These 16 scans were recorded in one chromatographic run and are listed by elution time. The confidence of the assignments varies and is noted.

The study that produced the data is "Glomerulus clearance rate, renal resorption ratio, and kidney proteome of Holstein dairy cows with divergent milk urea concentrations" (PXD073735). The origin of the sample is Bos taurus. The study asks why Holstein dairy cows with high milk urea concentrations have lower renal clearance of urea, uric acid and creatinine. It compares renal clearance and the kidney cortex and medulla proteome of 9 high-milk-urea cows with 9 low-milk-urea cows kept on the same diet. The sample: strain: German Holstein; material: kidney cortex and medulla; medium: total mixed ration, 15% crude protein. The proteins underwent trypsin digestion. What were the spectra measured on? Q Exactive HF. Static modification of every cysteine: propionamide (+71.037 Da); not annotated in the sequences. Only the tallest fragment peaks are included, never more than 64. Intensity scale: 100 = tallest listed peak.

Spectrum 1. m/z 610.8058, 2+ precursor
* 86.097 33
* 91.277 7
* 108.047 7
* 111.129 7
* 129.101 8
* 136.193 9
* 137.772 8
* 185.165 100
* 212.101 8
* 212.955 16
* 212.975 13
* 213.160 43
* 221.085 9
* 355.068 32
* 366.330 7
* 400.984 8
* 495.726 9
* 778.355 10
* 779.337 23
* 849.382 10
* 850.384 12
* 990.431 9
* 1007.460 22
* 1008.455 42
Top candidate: VLGTASTEEGQ[Deamidated]K, 65%; alternatively something else, 35%
Assigned peaks: y7 at 779.337, y8 at 850.384, y10 at 1008.455, b2 at 213.160, y1-H2O at 129.101, y10-H2O at 990.431, y10-H2O++ at 495.726, a2 at 185.165, imm(L/I) at 86.097

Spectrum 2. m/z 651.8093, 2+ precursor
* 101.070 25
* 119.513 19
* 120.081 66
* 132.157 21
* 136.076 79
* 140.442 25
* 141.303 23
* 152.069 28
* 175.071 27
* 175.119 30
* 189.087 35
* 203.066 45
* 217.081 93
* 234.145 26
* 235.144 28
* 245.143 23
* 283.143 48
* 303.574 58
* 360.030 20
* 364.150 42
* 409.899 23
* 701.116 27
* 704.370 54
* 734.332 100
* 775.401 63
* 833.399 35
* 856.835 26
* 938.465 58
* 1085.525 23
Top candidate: SEFYANEASKR as its M+1 isotope, 99%
Calculated mass: 1300.6048 Da
Order taken from the database: S1-E2, N6-K10
Assigned peaks: y1 at 175.119, y6 at 704.370, y7 at 775.401, y8 at 938.465, y9 at 1085.525, b2 at 217.081, b3 at 364.150, a2 at 189.087, imm(F) at 120.081, imm(Y) at 136.076

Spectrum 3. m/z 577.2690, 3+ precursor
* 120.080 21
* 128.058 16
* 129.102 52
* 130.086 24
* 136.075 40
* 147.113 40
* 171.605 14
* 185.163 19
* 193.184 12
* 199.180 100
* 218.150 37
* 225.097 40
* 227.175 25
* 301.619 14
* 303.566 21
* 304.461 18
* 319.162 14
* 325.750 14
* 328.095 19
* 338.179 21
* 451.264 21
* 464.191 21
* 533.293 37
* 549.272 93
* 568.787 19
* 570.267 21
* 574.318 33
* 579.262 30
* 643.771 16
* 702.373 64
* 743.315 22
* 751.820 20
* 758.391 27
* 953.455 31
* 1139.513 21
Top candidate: LIESM[Oxidation]GEFDAETKDK as its M+1 isotope, 75%; alternatively something else, 25%
Assigned peaks: y1 at 147.113, y8 at 953.455, y10 at 1139.513, y10++ at 570.267, y11++ at 643.771, y13++ at 751.820, b2 at 227.175, y1-H2O at 129.102, y1-NH3 at 130.086, y13-NH3++ at 743.315, a2 at 199.180, imm(F) at 120.080

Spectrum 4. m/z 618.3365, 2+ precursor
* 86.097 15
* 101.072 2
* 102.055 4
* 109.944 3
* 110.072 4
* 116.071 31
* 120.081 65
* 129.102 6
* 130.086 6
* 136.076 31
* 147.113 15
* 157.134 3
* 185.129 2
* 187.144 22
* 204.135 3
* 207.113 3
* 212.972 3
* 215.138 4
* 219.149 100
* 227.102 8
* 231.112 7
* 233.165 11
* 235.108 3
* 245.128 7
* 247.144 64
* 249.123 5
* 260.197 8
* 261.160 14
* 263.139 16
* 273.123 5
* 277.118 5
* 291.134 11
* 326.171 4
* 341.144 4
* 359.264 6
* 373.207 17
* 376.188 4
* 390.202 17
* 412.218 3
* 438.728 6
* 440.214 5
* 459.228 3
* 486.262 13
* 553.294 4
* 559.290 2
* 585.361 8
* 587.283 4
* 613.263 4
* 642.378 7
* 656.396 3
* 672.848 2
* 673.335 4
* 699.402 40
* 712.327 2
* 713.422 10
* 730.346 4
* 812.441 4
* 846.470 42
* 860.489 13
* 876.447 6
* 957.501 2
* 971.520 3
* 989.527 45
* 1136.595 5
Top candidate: VFE[Methyl]FGGPEVLK, 90%
Calculated mass: 1234.6598 Da
Order taken from the database: P7-E8
Assigned peaks: y1 at 147.113, y2 at 260.197, y3 at 359.264, y5 at 585.361, y6 at 642.378, y7 at 699.402, y8 at 846.470, y9 at 989.527, y10 at 1136.595, b2 at 247.144, b3 at 390.202, y1-H2O at 129.102, y1-NH3 at 130.086, y9-H2O at 971.520, y9-H2O++ at 486.262, a2 at 219.149, int PE at 227.102, int FE[Methyl]-CO at 263.139, int FE[Methyl]-H2O at 273.123, int FE[Methyl] at 291.134, int PEV at 326.171, int GGPE at 341.144, imm(L/I) at 86.097, imm(E) at 102.055, imm(F) at 120.081

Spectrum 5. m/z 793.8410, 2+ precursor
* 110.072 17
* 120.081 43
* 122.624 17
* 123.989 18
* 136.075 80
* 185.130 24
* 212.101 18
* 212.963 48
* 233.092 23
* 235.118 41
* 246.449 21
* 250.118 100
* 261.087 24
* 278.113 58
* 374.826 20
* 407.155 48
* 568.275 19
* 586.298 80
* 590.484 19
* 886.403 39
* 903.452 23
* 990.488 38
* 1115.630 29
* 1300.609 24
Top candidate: NYEFM[Oxidation]WNPHLGY, 65%; alternatively something else, 35%
Assigned peaks: y5 at 586.298, y7 at 886.403, b2 at 278.113, b3 at 407.155, b2-NH3 at 261.087, a2 at 250.118, int NP at 212.101, int PH at 235.118, imm(H) at 110.072, imm(F) at 120.081, imm(Y) at 136.075

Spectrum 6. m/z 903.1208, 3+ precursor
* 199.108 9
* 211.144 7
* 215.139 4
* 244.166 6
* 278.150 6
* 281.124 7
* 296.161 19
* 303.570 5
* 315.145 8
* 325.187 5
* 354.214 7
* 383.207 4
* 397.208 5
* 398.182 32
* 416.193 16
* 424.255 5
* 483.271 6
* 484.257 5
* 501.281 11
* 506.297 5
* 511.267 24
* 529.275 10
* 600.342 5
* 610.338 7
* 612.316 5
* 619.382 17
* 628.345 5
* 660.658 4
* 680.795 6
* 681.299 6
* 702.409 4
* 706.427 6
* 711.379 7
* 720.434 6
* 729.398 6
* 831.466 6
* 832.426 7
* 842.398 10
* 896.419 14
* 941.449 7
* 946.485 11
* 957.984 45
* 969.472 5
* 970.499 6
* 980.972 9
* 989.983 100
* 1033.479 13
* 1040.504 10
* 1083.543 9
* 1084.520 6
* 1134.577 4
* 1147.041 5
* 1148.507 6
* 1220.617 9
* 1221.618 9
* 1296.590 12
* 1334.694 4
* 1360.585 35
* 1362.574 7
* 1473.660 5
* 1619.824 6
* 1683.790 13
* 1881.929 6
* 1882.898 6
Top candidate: AGWTIVTPPTPIIPDDHPLW[Dioxidation]M[Oxidation]SSK, 80%; alternatively something else, 20%
Assigned peaks: y7 at 896.419, y8 at 1033.479, y9 at 1148.507, y11 at 1360.585, y11++ at 680.795, y12 at 1473.660, y14 at 1683.790, y14++ at 842.398, y16 at 1881.929, y16++ at 941.449, y17++ at 989.983, y18++ at 1040.504, b3 at 315.145, b4 at 416.193, b5 at 529.275, b6 at 628.345, b7 at 729.398, y8-CH4SO at 969.472, y11-CH4SO at 1296.590, y17-CH4SO++ at 957.984, y17-H2O++ at 980.972, b4-H2O at 398.182, b5-H2O at 511.267, b6-H2O at 610.338, b7-H2O at 711.379, a5 at 501.281, int TP at 199.108, int PI at 211.144, int TI at 215.139, int TPP-H2O at 278.150, int TPP at 296.161, int TPPT at 397.208, int PPTPI at 506.297, int PPTPII at 619.382, y11++ isotope at 681.299

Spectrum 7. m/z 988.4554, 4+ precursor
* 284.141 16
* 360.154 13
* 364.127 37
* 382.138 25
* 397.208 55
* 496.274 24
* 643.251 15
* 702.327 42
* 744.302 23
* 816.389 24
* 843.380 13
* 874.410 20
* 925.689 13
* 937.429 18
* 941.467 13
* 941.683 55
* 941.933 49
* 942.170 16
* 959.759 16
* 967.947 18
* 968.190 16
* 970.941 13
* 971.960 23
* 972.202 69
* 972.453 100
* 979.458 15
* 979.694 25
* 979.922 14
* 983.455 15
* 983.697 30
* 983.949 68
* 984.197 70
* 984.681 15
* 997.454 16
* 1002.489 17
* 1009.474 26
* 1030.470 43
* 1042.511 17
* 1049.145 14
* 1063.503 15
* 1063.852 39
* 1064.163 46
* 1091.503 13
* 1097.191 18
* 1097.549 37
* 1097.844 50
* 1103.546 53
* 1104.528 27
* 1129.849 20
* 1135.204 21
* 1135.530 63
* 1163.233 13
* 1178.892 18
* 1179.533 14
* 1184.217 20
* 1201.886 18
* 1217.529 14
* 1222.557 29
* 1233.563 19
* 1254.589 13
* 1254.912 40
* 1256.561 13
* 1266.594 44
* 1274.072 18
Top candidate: WPDFNTVVIRPQEQEM[Oxidation]TDDLDHYTNTYQVYSK as its M+2 isotope, 70%; alternatively WPDFN[Deamidated]TVVIRPQEQEM[Oxidation]TDDLDHYTNTYQVYSK as its M+1 isotope, 15%; alternatively WPDFNTVVIRPQEQ[Deamidated]EM[Oxidation]TDDLDHYTNTYQVYSK as its M+1 isotope, 5%; alternatively WPDFNTVVIRPQ[Deamidated]EQEM[Oxidation]TDDLDHYTNTYQVYSK as its M+1 isotope, 5%
Either deamidation, or the instrument picked a heavier isotope.
Assigned peaks (top candidate): y3 at 397.208, y4 at 496.274, y8 at 1002.489, y9 at 1103.546, y10 at 1266.594, y11++ at 702.327, y13++ at 816.389, y23+++ at 959.759, y24+++ at 997.454, y25+++ at 1030.470, y26+++ at 1063.503, y27+++ at 1097.191, y28+++ at 1135.204, y29+++ at 1184.217, y30+++ at 1222.557, y31+++ at 1254.912, b2 at 284.141, b5-NH3 at 643.251, b6-NH3 at 744.302, b7-NH3 at 843.380, b8-H2O at 941.467, parent-CH4SO++++ at 971.960, parent-H2O++++ at 983.455, parent-NH3++++ at 983.697, int PDF at 360.154, parent-CH4SO++++ isotope at 972.202, parent-CH4SO++++ 2nd isotope at 972.453, parent-NH3++++ isotope at 983.949, parent-NH3++++ 2nd isotope at 984.197, y28+++ isotope at 1135.530

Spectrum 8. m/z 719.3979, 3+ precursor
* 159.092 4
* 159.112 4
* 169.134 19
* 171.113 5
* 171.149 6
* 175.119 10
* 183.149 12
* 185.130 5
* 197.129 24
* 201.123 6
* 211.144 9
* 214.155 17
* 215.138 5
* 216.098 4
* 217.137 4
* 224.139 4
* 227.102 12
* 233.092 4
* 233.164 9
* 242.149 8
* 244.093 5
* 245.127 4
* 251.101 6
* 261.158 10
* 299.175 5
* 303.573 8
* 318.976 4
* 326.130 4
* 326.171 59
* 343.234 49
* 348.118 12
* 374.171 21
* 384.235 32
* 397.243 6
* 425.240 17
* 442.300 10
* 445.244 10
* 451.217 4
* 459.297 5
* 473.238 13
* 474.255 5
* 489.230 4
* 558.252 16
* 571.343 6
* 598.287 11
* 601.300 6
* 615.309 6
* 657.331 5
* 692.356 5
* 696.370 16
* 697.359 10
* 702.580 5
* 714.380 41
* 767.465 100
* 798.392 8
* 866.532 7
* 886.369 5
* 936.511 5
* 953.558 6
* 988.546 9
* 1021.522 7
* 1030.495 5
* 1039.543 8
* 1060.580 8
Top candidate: QLPEFVPLDYSVPVEVPVK as its M+1 isotope, 99%
Calculated mass: 2154.1613 Da
Order taken from the database: Q1-L2, P3-F5, P7-D9, P13-V14, P17-K19
Assigned peaks: y3 at 343.234, y4 at 442.300, y5 at 571.343, y7 at 767.465, y7++ at 384.235, y8 at 866.532, y9 at 953.558, b2 at 242.149, b5 at 615.309, b6 at 714.380, b9 at 1039.543, b2-H2O at 224.139, b4-NH3 at 451.217, b5-NH3 at 598.287, b6-H2O at 696.370, b6-NH3 at 697.359, a2 at 214.155, int VP-CO at 169.134, int LP-CO at 183.149, int VP at 197.129, int LP at 211.144, int PE at 227.102, int YS-H2O at 233.092, int YS at 251.101, int PLD at 326.171, int PEF at 374.171, int VPLD at 425.240, int PEFV at 473.238, int PLDY at 489.230

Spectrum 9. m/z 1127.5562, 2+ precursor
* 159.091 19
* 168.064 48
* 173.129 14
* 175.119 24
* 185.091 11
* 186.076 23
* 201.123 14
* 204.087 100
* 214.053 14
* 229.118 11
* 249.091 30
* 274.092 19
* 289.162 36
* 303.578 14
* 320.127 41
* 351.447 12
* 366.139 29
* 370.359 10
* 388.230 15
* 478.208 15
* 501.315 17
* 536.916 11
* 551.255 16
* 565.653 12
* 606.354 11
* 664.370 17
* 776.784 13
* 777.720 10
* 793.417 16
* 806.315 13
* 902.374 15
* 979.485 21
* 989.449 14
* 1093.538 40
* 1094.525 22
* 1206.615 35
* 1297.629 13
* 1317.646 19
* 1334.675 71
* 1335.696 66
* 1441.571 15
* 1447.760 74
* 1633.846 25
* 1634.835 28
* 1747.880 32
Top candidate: TM[Oxidation]AWNWIQLNWEYLVNR as its M+1 isotope, 99%
Calculated mass: 2252.0837 Da
Order taken from the database: T1-M2
Assigned peaks: y1 at 175.119, y2 at 289.162, y3 at 388.230, y4 at 501.315, y5 at 664.370, y6 at 793.417, y7 at 979.485, y8 at 1093.538, y9 at 1206.615, y10 at 1334.675, y11 at 1447.760, y12 at 1633.846, y13 at 1747.880, b2 at 249.091, b3 at 320.127, b6 at 806.315, y10-NH3 at 1317.646, b2-CH4SO at 185.091, b7-NH3 at 902.374, imm(W) at 159.091

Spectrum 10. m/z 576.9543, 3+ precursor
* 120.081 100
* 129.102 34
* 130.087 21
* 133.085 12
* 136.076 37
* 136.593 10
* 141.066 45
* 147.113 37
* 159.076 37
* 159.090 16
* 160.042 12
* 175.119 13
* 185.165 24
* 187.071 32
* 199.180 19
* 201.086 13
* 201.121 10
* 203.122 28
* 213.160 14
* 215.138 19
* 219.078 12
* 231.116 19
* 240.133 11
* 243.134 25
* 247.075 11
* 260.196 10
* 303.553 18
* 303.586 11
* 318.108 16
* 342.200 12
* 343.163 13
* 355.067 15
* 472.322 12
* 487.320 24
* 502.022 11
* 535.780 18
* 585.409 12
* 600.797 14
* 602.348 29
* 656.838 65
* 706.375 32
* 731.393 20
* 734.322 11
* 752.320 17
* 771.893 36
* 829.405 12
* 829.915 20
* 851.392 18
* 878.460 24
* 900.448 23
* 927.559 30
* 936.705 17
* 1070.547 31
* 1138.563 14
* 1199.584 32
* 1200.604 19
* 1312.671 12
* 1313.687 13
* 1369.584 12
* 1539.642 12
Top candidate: no confident match

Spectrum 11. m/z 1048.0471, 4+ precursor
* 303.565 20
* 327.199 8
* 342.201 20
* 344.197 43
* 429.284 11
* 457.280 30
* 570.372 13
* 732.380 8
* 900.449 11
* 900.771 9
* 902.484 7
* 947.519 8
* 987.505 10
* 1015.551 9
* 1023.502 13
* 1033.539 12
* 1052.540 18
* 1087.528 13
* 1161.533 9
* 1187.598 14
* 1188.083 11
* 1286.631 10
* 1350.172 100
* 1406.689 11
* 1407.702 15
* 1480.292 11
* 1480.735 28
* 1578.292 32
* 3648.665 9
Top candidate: LEVLNYTSIPVFLPEVTVGAHQSDQVFQEFTELPGRK as its M+1 isotope, 90%
Calculated mass: 4187.1579 Da
Order taken from the database: L1-V3, L4-Y6, T7-I9, P10-F12, P14-V16, T17-V18, G19-A20, H21-E29, F30-E32, P34-K37
Assigned peaks: y4 at 457.280, y5 at 570.372, y8 at 947.519, y17++ at 1023.502, y19++ at 1087.528, y21++ at 1187.598, y24++ at 1350.172, y24+++ at 900.449, y25++ at 1406.689, y28++ at 1578.292, y28+++ at 1052.540, b3 at 342.201, b6 at 732.380, b9 at 1033.539, b9-H2O at 1015.551, int VLN at 327.199, int PVF at 344.197

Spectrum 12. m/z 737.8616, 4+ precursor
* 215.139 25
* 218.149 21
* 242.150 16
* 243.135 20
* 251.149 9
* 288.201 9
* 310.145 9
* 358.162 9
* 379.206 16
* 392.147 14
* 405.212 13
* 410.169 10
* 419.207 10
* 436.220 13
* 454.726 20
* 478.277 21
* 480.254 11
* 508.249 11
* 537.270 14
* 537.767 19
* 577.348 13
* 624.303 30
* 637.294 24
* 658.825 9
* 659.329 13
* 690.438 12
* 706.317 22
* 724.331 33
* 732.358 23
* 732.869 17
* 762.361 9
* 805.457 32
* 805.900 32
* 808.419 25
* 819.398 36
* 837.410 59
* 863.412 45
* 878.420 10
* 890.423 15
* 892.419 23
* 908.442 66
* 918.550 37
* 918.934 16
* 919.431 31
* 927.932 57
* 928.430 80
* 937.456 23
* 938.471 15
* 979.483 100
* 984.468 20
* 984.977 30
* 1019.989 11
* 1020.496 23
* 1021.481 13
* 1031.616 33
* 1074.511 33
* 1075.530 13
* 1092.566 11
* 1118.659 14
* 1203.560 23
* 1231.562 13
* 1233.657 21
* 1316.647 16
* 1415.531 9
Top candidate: AADHLESLAAIEDFFLEHEALSTSMAK as its M+2 isotope, 99%
Calculated mass: 2945.4117 Da
Order taken from the database: A1-L5, A20-L21, S24-M25, A26-K27
Assigned peaks: y2 at 218.149, y4 at 436.220, y5 at 537.270, y6 at 624.303, y8 at 808.419, y9 at 937.456, y10 at 1074.511, y10++ at 537.767, y11 at 1203.560, y12 at 1316.647, y12++ at 658.825, y13++ at 732.358, y14++ at 805.900, y15++ at 863.412, y16++ at 927.932, y17++ at 984.468, y18++ at 1019.989, b5 at 508.249, b6 at 637.294, b7 at 724.331, b8 at 837.410, b8++ at 419.207, b9 at 908.442, b9++ at 454.726, b10 at 979.483, b11 at 1092.566, y16-H2O++ at 918.934, y16-NH3++ at 919.431, b6-H2O++ at 310.145, b7-H2O at 706.317, b8-H2O at 819.398, b9-H2O at 890.423, a5 at 480.254, int LE-CO at 215.139, int LE at 243.135, int HL at 251.149, int IED at 358.162, int DFF at 410.169, y12++ isotope at 659.329, y16++ isotope at 928.430, y17++ isotope at 984.977, y18++ isotope at 1020.496

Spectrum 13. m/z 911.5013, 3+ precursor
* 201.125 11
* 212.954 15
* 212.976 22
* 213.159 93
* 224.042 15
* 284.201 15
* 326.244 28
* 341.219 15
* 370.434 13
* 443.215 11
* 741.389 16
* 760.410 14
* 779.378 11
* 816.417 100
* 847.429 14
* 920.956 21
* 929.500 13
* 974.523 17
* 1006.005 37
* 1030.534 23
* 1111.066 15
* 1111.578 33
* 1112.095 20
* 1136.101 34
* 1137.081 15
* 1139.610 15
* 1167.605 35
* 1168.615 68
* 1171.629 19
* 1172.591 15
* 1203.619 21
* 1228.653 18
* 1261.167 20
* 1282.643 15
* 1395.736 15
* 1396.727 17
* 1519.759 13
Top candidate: LVLAGGPLGIM[Oxidation]QAVLDHTIPYLHMR as its M+1 isotope, 99%
Calculated mass: 2730.4713 Da
Order taken from the database: L1-V2, A4-G5, P7-L8, G9-I10, Q12-V14, P20-L22, H23-R25
Assigned peaks: y3 at 443.215, y6 at 816.417, y7 at 929.500, y8 at 1030.534, y9 at 1167.605, y10 at 1282.643, y11 at 1395.736, y14++ at 847.429, y15++ at 920.956, y17++ at 1006.005, y19++ at 1111.066, y20++ at 1139.610, y22++ at 1203.619, b2 at 213.159, b3 at 326.244, int VLAG at 341.219, y9 isotope at 1168.615, y11 isotope at 1396.727

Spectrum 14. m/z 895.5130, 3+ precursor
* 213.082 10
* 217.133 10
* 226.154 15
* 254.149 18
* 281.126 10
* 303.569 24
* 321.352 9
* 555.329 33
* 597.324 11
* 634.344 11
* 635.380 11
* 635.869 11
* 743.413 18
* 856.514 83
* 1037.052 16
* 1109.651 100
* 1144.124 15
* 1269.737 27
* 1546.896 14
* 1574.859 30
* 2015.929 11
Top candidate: APVFLRVPFLEFSAPGVPTGVELLK as its M+1 isotope, 60%; alternatively something else, 40%
Assigned peaks: y8 at 856.514, y11 at 1109.651, y11++ at 555.329, b11 at 1269.737, b11++ at 635.380, b14 at 1574.859, b13-H2O++ at 743.413, int PGV at 254.149, int PTGVEL at 597.324

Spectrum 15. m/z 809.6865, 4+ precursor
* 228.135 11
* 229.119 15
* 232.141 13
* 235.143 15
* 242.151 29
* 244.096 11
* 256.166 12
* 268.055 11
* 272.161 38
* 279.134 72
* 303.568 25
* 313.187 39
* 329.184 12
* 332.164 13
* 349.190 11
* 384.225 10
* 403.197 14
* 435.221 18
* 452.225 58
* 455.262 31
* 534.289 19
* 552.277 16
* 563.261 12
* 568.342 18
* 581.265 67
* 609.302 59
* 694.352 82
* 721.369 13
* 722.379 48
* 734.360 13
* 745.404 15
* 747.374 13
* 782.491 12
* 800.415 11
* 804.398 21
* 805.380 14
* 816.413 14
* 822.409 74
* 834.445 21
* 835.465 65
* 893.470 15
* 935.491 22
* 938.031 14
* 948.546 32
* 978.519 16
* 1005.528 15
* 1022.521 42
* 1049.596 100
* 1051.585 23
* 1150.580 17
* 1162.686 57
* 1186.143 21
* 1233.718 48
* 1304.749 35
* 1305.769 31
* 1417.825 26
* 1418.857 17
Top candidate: SAIYVSMIQTLAQLHSLNIQSLQLEGYGR as its M+2 isotope, 90%
Calculated mass: 3232.6914 Da
Order taken from the database: S1-I3, S6-A12, Q13-I19, G26-Y27, G28-R29
Assigned peaks: y2 at 232.141, y4 at 452.225, y5 at 581.265, y6 at 694.352, y7 at 822.409, y8 at 935.491, y9 at 1022.521, y10 at 1150.580, y17++ at 978.519, b3 at 272.161, b4 at 435.221, b5 at 534.289, y5-H2O at 563.261, y7-H2O at 804.398, y7-NH3 at 805.380, y7-NH3++ at 403.197, y18-NH3++ at 1005.528, b7-H2O at 734.360, int LAQ at 313.187, int IQS at 329.184, int SMI at 332.164

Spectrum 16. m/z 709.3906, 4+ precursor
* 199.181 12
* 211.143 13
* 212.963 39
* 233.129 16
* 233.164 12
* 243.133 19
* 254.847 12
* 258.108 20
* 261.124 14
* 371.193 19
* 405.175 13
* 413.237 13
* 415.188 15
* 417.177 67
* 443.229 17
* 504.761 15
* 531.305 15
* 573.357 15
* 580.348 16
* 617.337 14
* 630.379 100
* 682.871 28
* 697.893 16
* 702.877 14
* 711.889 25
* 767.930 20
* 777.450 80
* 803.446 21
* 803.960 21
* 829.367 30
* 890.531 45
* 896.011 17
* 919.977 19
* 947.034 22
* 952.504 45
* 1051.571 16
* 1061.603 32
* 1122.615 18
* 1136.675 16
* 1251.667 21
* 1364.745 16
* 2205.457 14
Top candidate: LGGSQEEQITNAIDKLFVLFGAEILK as its M+1 isotope, 85%; alternatively something else, 15%
Calculated mass: 2832.5273 Da
Order taken from the database: L1-Q5, E6-Q8, I9-T10, N11-L16, F17-V18, A22-K26
Assigned peaks: y5 at 573.357, y6 at 630.379, y7 at 777.450, y8 at 890.531, y10 at 1136.675, y16++ at 896.011, b5 at 443.229, b8 at 829.367, y20-H2O++ at 1122.615, y22-NH3++ at 1251.667, int GAE at 258.108, int EQI at 371.193, int FGAE at 405.175